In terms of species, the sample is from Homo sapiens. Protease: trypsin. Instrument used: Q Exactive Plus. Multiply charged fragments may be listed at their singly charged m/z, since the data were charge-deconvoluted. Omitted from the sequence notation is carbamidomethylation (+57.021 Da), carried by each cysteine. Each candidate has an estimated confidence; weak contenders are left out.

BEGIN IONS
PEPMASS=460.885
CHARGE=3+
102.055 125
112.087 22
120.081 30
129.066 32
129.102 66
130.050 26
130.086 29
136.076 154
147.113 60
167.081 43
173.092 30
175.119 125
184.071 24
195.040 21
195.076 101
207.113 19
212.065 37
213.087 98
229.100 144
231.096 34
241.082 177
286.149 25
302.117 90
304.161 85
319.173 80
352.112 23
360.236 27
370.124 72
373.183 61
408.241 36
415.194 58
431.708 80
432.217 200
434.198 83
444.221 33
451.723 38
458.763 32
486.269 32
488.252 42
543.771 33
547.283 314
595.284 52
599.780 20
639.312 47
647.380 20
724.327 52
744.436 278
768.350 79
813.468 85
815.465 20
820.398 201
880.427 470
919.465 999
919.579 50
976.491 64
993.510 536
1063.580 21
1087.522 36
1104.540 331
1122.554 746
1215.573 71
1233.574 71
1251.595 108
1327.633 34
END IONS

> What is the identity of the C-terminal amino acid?
R, arginine.

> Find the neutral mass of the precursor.
1379.633 Da, which is the difference m/z − 1.00728 multiplied by 3.

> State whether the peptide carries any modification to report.
None.

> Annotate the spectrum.
mz,ion
102.055,a1
112.087,imm. R-NH3
136.076,imm. Y
175.119,y1
231.096,a2
241.082,b2-H2O
286.149,y2-H2O
304.161,y2
370.124,b3-H2O
415.194,y3-NH3
431.708,y6-H2O^2+
432.217,y3
488.252,y7-H2O^2+
595.284,y4
639.312,b5-H2O
724.327,y5
768.350,b6-H2O
880.427,y6
976.491,y7-NH3
993.510,y7
1104.540,y8-H2O
1122.554,y8
1233.574,y9-H2O
1251.595,y9

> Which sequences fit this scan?
EEELREYQER
ID confidence: confident

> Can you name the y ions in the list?
y1, y2, y3, y4, y5, y6, y7, y8 and y9.

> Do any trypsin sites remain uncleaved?
1: after R5.

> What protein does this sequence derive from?
Eukaryotic translation initiation factor 3 subunit A (EIF3A, Q14152), residues 838 to 847.